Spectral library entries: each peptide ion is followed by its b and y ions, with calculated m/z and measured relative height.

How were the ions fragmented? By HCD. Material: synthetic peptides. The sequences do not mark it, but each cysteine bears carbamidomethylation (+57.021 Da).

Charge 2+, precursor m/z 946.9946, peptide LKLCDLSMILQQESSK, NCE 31
* 1651.803[155] [y14]
* 1538.719[466] [y13]
* 1378.688[468] [y12]
* 1263.661[509] [y11]
* 1187.653[156] [b10]
* 1150.577[870] [y10]
* 1074.569[421] [b9]
* 1063.545[397] [y9]
* 961.485[342] [b8]
* 932.505[612] [y8]
* 890.453[305] [y15^2]
* 830.426[169] [b14^2]
* 819.421[1000] [y7]
* 743.412[191] [b6]
* 706.337[510] [y6]
* 630.328[503] [b5]
* 578.278[477] [y5]
* 515.301[98] [b4]
* 450.219[198] [y4]
* 355.270[667] [b3]
* 321.177[517] [y3]
* 242.186[723] [b2]
* 234.145[139] [y2]
* 147.113[169] [y1]

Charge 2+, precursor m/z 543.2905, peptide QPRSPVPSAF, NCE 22
* 920.495[105] [b9]
* 849.458[64] [b8]
* 665.373[586] [b6]
* 617.329[14] [y6]
* 520.277[10] [y5]
* 460.751[225] [b9^2]
* 425.233[27] [b8^2]
* 421.208[1000] [y4]
* 382.220[11] [b3]
* 381.716[41] [b7^2]
* 333.190[10] [b6^2]
* 324.155[14] [y3]
* 237.123[123] [y2]
* 226.119[6] [b2]
* 166.086[174] [y1]

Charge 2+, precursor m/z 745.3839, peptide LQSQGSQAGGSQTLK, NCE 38
* 1248.618[526] [y13]
* 1033.527[705] [y11]
* 976.506[286] [y10]
* 761.415[753] [y8]
* 690.378[922] [y7]
* 633.357[321] [y6]
* 576.335[322] [y5]
* 489.303[158] [y4]
* 361.245[292] [y3]
* 329.182[235] [b3]
* 242.150[1000] [b2]
* 147.113[322] [y1]

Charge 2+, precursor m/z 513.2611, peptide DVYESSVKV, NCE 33
* 811.420[1000] [y7]
* 648.356[353] [y6]
* 519.314[549] [y5]
* 507.209[36] [b4]
* 432.282[78] [y4]
* 406.213[49] [y7^2]
* 378.166[49] [b3]
* 345.250[90] [y3]
* 246.181[493] [y2]
* 215.103[425] [b2]
* 118.086[108] [y1]

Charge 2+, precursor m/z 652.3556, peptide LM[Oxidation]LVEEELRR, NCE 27
* 1129.592[354] [b9]
* 1043.584[225] [y8]
* 930.500[245] [y7]
* 831.432[311] [y6]
* 731.364[76] [b6]
* 702.389[328] [y5]
* 602.322[145] [b5]
* 595.814[212] [y9^2]
* 573.347[251] [y4]
* 522.296[491] [y8^2]
* 473.279[166] [b4]
* 465.754[72] [y7^2]
* 444.304[313] [y3]
* 416.220[101] [y6^2]
* 374.211[316] [b3]
* 351.698[157] [y5^2]
* 261.127[574] [b2]
* 175.119[1000] [y1]

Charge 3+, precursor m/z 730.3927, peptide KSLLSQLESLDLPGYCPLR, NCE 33
* 1327.747[54] [b12]
* 1290.651[17] [y11]
* 1214.663[236] [b11]
* 1203.619[9] [y10]
* 1099.636[27] [b10]
* 1090.535[66] [y9]
* 986.552[78] [b9]
* 975.508[61] [y8]
* 899.520[103] [b8]
* 862.424[1000] [y7]
* 770.477[69] [b7]
* 765.371[224] [y6]
* 708.350[74] [y5]
* 664.377[6] [b12^2]
* 657.393[65] [b6]
* 607.835[20] [b11^2]
* 545.286[102] [y4]
* 529.334[23] [b5]
* 493.779[26] [b9^2]
* 488.258[22] [y8^2]
* 450.263[13] [b8^2]
* 442.302[70] [b4]
* 431.716[577] [y7^2]
* 385.256[85] [y3]
* 329.218[13] [b3]
* 216.134[5] [b2]
* 175.119[46] [y1]

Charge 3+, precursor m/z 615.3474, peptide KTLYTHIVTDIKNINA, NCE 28
* 987.547[466] [y9]
* 888.479[728] [y8]
* 858.470[612] [y15^2]
* 857.488[247] [b7]
* 820.972[210] [b14^2]
* 807.946[247] [y14^2]
* 787.431[289] [y7]
* 764.430[406] [b13^2]
* 744.404[935] [b6]
* 707.409[189] [b12^2]
* 672.404[231] [y6]
* 669.872[90] [y12^2]
* 643.361[192] [b11^2]
* 619.349[109] [y11^2]
* 607.345[214] [b5]
* 586.819[416] [b10^2]
* 559.320[233] [y5]
* 506.297[109] [b4]
* 478.782[477] [b8^2]
* 429.248[1000] [b7^2]
* 372.706[829] [b6^2]
* 230.150[115] [b2]
* 204.098[473] [y2]

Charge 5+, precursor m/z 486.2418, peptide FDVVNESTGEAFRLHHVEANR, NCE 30
* 862.435[87] [y15^2]
* 862.428[87] [y7]
* 818.919[97] [y14^2]
* 768.395[326] [y13^2]
* 739.884[138] [y12^2]
* 725.369[158] [y6]
* 704.325[54] [b6]
* 675.363[305] [y11^2]
* 639.844[138] [y10^2]
* 618.306[93] [y16^3]
* 588.310[347] [y5]
* 575.292[667] [y15^3]
* 575.282[667] [b5]
* 566.310[105] [y9^2]
* 546.282[1000] [y14^3]
* 512.599[762] [y13^3]
* 493.592[51] [y12^3]
* 489.242[378] [y4]
* 461.239[199] [b4]
* 450.578[158] [y11^3]
* 363.188[486] [y6^2]
* 362.171[479] [b3]
* 360.199[103] [y3]
* 263.103[317] [b2]
* 175.119[65] [y1]

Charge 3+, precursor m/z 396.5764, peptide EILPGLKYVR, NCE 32
* 832.504[66] [y7]
* 735.451[319] [y6]
* 678.430[95] [y5]
* 565.346[211] [y4]
* 473.298[88] [y8^2]
* 437.251[204] [y3]
* 416.756[1000] [y7^2]
* 368.229[171] [y6^2]
* 339.719[25] [y5^2]
* 283.176[39] [y4^2]
* 274.187[48] [y2]
* 243.134[11] [b2]
* 175.119[77] [y1]

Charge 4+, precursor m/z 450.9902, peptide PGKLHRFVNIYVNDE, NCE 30
* 1325.748[4] [b11]
* 1162.684[12] [b10]
* 1049.600[20] [b9]
* 935.557[8] [b8]
* 769.933[14] [b13^2]
* 712.912[68] [b12^2]
* 689.421[12] [b6]
* 663.378[395] [b11^2]
* 581.846[1000] [b10^2]
* 551.967[10] [b14^3]
* 533.319[29] [b5]
* 525.304[771] [b9^2]
* 475.610[12] [b12^3]
* 468.282[39] [b8^2]
* 442.587[32] [b11^3]
* 418.748[9] [b7^2]
* 396.261[22] [b4]
* 388.233[86] [b10^3]
* 377.130[4] [y3]
* 350.538[72] [b9^3]
* 345.214[6] [b6^2]
* 312.524[4] [b8^3]
* 283.176[28] [b3]
* 279.501[2] [b7^3]
* 263.087[117] [y2]
* 155.081[8] [b2]
* 148.060[246] [y1]

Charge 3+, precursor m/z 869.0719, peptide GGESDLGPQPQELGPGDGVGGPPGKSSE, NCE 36
* 1539.729[27] [y17]
* 1297.602[105] [y15]
* 1240.580[95] [y14]
* 1195.523[30] [b12]
* 1143.528[55] [y13]
* 1086.506[37] [y12]
* 971.479[132] [y11]
* 914.458[35] [y10]
* 841.369[80] [b9]
* 815.389[392] [y9]
* 758.368[168] [y8]
* 701.346[1000] [y7]
* 620.794[68] [y14^2]
* 616.257[89] [b7]
* 604.294[409] [y6]
* 559.236[76] [b6]
* 507.241[102] [y5]
* 450.219[122] [y4]
* 446.152[70] [b5]
* 351.177[83] [y7^2]
* 331.125[60] [b4]
* 244.093[123] [b3]
* 235.092[56] [y2]
* 148.060[82] [y1]
* 115.050[73] [b2]

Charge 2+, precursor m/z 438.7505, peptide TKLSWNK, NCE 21
* 775.446[11] [y6]
* 730.388[25] [b6]
* 647.351[1000] [y5]
* 616.345[15] [b5]
* 534.267[294] [y4]
* 447.235[62] [y3]
* 388.227[191] [y6^2]
* 365.698[2] [b6^2]
* 343.234[135] [b3]
* 324.179[4] [y5^2]
* 261.156[50] [y2]
* 230.150[543] [b2]
* 147.113[60] [y1]

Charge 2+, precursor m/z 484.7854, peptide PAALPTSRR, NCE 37
* 871.511[64] [y8]
* 800.474[89] [y7]
* 729.437[28] [y6]
* 616.353[465] [y5]
* 519.300[37] [y4]
* 436.259[81] [y8^2]
* 400.741[38] [y7^2]
* 365.222[64] [y6^2]
* 353.218[68] [b4]
* 308.680[160] [y5^2]
* 240.134[1000] [b3]
* 175.119[527] [y1]
* 169.097[501] [b2]

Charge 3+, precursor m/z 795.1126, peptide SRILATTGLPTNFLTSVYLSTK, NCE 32
* 1470.784[118] [y13]
* 1373.731[66] [y12]
* 1372.758[78] [b13]
* 1272.683[138] [y11]
* 1158.641[96] [y10]
* 1011.572[330] [y9]
* 913.547[1000] [b9]
* 898.488[468] [y8]
* 800.462[458] [b8]
* 797.440[214] [y7]
* 735.896[107] [y13^2]
* 710.408[73] [y6]
* 686.883[146] [b13^2]
* 611.340[188] [y5]
* 448.277[148] [y4]
* 335.193[143] [y3]
* 147.113[143] [y1]